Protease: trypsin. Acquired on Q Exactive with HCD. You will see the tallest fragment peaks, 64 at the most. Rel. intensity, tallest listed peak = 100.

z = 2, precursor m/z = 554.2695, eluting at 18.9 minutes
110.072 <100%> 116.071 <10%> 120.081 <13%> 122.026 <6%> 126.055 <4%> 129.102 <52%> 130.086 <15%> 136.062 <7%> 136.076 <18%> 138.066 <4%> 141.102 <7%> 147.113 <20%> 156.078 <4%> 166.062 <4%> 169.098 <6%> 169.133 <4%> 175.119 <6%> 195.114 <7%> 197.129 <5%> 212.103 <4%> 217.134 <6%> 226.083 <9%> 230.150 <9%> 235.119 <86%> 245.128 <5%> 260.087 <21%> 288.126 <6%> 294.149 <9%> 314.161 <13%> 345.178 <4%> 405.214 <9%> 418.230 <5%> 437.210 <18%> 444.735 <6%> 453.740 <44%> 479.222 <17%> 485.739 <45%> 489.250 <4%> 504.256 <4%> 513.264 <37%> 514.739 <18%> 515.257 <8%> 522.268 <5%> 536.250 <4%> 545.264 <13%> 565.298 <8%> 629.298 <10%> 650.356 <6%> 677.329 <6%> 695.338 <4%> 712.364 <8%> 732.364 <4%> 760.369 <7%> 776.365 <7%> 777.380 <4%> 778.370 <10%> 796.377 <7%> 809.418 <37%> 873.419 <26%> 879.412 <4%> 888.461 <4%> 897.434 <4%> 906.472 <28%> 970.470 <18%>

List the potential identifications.
HPPFFSTM[+15.9949]K
Probability correct: 0.99

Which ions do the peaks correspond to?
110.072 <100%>[imm H] 116.071 <10%>[?] 120.081 <13%>[imm F] 122.026 <6%>[?] 126.055 <4%>[?] 129.102 <52%>[y1-H2O] 130.086 <15%>[y1-NH3] 136.062 <7%>[?] 136.076 <18%>[?] 138.066 <4%>[?] 141.102 <7%>[?] 147.113 <20%>[y1] 156.078 <4%>[?] 166.062 <4%>[?] 169.098 <6%>[?] 169.133 <4%>[?] 175.119 <6%>[?] 195.114 <7%>[internal PP] 197.129 <5%>[?] 212.103 <4%>[?] 217.134 <6%>[internal PF-CO] 226.083 <9%>[?] 230.150 <9%>[y2-CH4SO] 235.119 <86%>[b2] 245.128 <5%>[internal PF] 260.087 <21%>[?] 288.126 <6%>[?] 294.149 <9%>[y2] 314.161 <13%>[b3-H2O] 345.178 <4%>[?] 405.214 <9%>[y7-CH4SO^2] 418.230 <5%>[y4-CH4SO] 437.210 <18%>[y7^2] 444.735 <6%>[?] 453.740 <44%>[y8-CH4SO^2] 479.222 <17%>[?] 485.739 <45%>[y8^2] 489.250 <4%>[internal PPFF] 504.256 <4%>[?] 513.264 <37%>[?] 514.739 <18%>[?] 515.257 <8%>[?] 522.268 <5%>[prec-CH4SO^2] 536.250 <4%>[?] 545.264 <13%>[prec-H2O^2] 565.298 <8%>[y5-CH4SO] 629.298 <10%>[y5] 650.356 <6%>[?] 677.329 <6%>[internal PPFFST] 695.338 <4%>[?] 712.364 <8%>[y6-CH4SO] 732.364 <4%>[?] 760.369 <7%>[?] 776.365 <7%>[y6] 777.380 <4%>[?] 778.370 <10%>[?] 796.377 <7%>[b7-H2O] 809.418 <37%>[y7-CH4SO] 873.419 <26%>[y7] 879.412 <4%>[?] 888.461 <4%>[?] 897.434 <4%>[?] 906.472 <28%>[y8-CH4SO] 970.470 <18%>[y8]